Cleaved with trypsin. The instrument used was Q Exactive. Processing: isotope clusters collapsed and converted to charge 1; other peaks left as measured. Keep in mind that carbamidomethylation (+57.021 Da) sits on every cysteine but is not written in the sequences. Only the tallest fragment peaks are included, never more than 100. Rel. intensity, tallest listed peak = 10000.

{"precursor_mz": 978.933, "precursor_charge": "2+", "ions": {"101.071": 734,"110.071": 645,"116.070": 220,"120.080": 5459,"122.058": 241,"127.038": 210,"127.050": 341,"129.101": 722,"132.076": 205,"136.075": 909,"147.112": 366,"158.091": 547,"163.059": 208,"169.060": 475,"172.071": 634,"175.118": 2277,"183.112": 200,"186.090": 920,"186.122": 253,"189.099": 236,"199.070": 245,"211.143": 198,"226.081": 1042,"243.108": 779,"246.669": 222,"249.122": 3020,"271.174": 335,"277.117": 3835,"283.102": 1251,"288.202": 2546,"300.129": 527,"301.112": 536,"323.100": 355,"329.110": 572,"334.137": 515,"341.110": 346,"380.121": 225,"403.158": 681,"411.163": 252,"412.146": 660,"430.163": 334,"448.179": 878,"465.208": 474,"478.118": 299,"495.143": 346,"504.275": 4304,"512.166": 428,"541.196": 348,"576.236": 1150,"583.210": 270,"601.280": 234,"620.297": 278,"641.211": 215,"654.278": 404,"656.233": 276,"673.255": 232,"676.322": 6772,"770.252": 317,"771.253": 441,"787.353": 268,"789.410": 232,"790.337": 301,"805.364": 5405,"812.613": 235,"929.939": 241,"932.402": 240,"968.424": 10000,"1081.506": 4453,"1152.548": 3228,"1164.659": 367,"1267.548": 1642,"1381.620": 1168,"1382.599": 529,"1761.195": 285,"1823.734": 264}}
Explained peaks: y1 +R 175.118, y2 +L 288.202, y4 +SE 504.275, y6 +GD 676.322, y7 +E 805.364, y8 +Y 968.424, y9 +L 1081.506, y10 +A 1152.548, y12 +ND 1381.620, b2 +FE 277.117, b3 +G 334.137, b4 +N 448.179, b5 +Q 576.236, y1-NH3 158.091, y2-NH3 271.174, y7-H2O 787.353, b4-H2O 430.163, b6-NH3 673.255, a2 249.122, GN internal 172.071, NQ internal 243.108, EGN-H2O internal 283.102, GNQ internal 300.129, EGN internal 301.112, imm. Q 101.071, imm. F 120.080, imm. Y 136.075
Rank 1: FEGNQNDALYEGDSELR
Match confidence: confident
Other contenders: none close
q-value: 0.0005